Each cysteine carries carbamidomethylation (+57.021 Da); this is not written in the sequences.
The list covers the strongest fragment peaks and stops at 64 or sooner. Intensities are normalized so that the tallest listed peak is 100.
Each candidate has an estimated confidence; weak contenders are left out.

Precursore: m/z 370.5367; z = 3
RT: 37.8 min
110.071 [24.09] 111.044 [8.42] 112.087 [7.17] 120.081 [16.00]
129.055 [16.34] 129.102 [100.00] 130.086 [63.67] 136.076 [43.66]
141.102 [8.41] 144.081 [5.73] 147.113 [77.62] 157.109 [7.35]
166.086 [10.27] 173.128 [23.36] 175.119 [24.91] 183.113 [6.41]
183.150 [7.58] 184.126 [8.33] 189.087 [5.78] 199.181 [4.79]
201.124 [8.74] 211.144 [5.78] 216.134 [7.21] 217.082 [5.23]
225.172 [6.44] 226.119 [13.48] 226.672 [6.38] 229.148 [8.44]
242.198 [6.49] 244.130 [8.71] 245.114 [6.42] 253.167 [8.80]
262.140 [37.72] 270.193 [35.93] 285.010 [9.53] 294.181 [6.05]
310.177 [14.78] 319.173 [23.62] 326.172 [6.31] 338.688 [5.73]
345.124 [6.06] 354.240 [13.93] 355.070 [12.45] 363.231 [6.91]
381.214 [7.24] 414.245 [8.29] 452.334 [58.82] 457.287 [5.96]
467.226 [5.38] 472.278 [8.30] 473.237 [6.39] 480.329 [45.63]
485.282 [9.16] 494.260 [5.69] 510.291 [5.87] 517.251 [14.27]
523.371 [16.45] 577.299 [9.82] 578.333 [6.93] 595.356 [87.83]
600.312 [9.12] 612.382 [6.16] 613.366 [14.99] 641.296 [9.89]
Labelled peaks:
imm. R-NH3: 112.09
y(1)-H2O+: 129.10
y(1)-NH3+: 130.09
imm. Y: 136.08
y(1)+: 147.11
a(2)+: 242.20
b(2)-NH3+: 253.17
b(2)+: 270.19
y(2)+: 310.18
b(4)+: 414.25
a(5)+: 457.29
b(9)-H2O++: 473.24
b(5)+: 485.28
y(4)+: 510.29
b(6)+: 600.31
Ranking:
* IRGSADSIYK: 0.99
Mods: none
Error: +0.5 ppm
Bond coverage: 6 of 9
Order taken from the database: I1-R2, G3-S4, S7-I8

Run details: Peptides were generated by digestion with trypsin. Acquisition: HCD on Orbitrap Exploris 480.